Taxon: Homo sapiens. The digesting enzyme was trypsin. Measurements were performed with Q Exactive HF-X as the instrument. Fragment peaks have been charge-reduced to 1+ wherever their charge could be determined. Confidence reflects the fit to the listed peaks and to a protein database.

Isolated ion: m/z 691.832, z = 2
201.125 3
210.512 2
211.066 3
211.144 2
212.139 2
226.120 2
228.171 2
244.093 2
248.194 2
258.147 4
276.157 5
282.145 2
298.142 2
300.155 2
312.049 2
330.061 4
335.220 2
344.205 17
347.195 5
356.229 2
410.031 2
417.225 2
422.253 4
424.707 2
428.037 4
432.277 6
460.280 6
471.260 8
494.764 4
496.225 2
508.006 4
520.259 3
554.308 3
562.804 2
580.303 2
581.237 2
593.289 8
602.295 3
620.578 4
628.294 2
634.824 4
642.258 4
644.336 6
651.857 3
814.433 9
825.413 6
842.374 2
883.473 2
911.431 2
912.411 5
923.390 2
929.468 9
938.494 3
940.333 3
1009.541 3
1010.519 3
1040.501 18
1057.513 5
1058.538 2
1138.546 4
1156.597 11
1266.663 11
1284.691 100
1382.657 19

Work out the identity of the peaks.
211.144 (b_2-NH3); 228.171 (b_2); 258.147 (y_2-H2O); 276.157 (y_2); 300.155 (int DIA); 347.195 (y_3); 356.229 (b_3); 460.280 (y_4); 471.260 (b_4); 644.336 (y_6-H3PO4); 814.433 (y_8-H3PO4); 825.413 (b_8-H3PO4); 912.411 (y_8); 923.390 (b_8); 929.468 (y_9-H3PO4); 938.494 (b_9-H3PO4); 1009.541 (b_10-H3PO4); 1057.513 (y_10-H3PO4); 1156.597 (y_11-H3PO4); 1382.657 (precursor)

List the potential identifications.
KVQDGLS(ph)DIAEK (confidence 99%)

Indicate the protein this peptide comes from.
Transcriptional regulator ATRX (ATRX, P46100), residues 956 to 967.

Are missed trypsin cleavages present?
The count is 1, after K1.

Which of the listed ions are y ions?
y2, y3, y4 and y8.